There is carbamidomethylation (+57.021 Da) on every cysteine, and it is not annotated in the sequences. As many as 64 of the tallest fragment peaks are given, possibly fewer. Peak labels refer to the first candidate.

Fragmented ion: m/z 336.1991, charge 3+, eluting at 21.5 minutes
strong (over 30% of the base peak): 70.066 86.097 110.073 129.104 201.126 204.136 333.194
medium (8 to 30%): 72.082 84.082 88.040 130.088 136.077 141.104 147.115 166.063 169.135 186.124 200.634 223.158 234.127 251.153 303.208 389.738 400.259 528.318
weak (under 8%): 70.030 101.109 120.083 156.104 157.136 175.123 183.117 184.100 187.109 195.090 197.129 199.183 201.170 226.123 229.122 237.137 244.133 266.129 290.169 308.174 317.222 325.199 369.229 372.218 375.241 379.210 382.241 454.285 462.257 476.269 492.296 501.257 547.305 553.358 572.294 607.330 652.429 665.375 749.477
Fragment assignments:
a2 201.126
imm(L/I) 86.097
y7++ 333.194
imm(P) 70.066
y2 204.136
y1-H2O 129.104
imm(H) 110.073
y6 528.318
imm(K-NH3) 84.082
internal IH 251.153
y4++ 200.634
y4 400.259
a1 88.040
y1 147.115
y8++ 389.738
imm(V) 72.082
y3 303.208
internal PV-CO 169.135
y2-H2O 186.124
y1-NH3 130.088
internal IH-CO 223.158
internal PV 197.129
internal IHGA 379.210
internal HGA 266.129
b6 607.330
internal IHG 308.174
b2 229.122
internal GAP 226.123
y7 665.375
internal HG 195.090
imm(K) 101.109
y2-NH3 187.109
Peptide call: DLIHGAPVGK - 99%
Modified residues: none | Calculated mass: 1005.5607 Da | Explained intensity: 82% | From protein: Structural maintenance of chromosomes protein 1A (SMC1A, Q14683) | Position in protein: 63-72 | Organism: Homo sapiens | Observed mass: 1005.575 Da | Residues the ladder does not order: D1-L2, G5-A6

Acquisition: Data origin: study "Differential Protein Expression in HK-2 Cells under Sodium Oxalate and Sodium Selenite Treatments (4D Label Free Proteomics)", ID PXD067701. This one is from Homo sapiens. Experimental condition: strain: HK-2; material: cells; treatment: sodium oxalate. Digestion was done with trypsin. Which instrument and fragmentation? Q Exactive and HCD.